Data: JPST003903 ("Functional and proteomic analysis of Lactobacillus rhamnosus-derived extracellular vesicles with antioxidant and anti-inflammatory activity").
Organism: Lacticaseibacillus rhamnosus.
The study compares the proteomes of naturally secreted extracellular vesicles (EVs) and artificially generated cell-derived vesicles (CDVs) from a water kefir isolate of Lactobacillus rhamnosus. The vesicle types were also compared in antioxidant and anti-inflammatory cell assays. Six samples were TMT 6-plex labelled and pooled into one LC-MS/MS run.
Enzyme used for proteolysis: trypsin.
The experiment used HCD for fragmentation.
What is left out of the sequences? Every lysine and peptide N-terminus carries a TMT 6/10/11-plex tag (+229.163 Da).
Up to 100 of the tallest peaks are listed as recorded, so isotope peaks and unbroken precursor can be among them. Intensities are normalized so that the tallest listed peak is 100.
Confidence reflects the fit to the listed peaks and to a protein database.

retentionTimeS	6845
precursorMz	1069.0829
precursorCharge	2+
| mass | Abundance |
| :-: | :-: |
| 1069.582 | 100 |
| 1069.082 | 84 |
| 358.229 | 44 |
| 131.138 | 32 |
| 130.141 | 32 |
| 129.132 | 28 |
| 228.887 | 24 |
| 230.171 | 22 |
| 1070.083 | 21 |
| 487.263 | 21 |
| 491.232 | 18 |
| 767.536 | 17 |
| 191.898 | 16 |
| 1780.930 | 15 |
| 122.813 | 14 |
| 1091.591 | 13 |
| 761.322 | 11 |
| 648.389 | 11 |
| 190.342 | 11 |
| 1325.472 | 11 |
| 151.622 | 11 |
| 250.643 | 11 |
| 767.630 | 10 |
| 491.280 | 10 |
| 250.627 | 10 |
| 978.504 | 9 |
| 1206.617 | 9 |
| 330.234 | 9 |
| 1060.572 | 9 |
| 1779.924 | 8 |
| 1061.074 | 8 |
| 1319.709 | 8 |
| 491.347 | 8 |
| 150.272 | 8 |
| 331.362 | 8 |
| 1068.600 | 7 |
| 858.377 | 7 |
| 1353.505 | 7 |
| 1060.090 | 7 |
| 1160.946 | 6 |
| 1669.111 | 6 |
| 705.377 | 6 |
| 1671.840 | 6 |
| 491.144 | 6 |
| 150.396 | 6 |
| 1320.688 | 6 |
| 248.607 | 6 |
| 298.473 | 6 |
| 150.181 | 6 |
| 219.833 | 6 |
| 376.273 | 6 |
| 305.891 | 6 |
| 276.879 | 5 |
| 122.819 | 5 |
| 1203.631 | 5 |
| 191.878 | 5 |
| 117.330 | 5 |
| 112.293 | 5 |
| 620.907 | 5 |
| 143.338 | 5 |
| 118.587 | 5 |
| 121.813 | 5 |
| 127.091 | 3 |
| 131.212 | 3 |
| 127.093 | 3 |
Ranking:
1. QPYSIIDLSNESNAK (confidence 99%)
PTMs: only the fixed ones
Monoisotopic mass: 2136.1468 Da
Backbone bonds with an ion: 8 of 14
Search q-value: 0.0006
Residues whose order the peaks leave open: P2-S4, S9-E11, S12-A14
Marked peaks:
  129.132 reporter ion
  130.141 reporter ion
  131.138 reporter ion
  230.171 intact tag
  330.234 a1
  358.229 b1
  376.273 y1
  648.389 y4
  705.377 b4
  978.504 y7
  1060.572 prec-NH3 2+
  1061.074 prec-NH3 2+ M+1
  1069.082 prec 2+
  1069.582 prec 2+ M+1
  1070.083 prec 2+ M+2
  1091.591 y8
  1206.617 y9
  1319.709 y10
  1779.924 y14
  1780.930 y14 M+1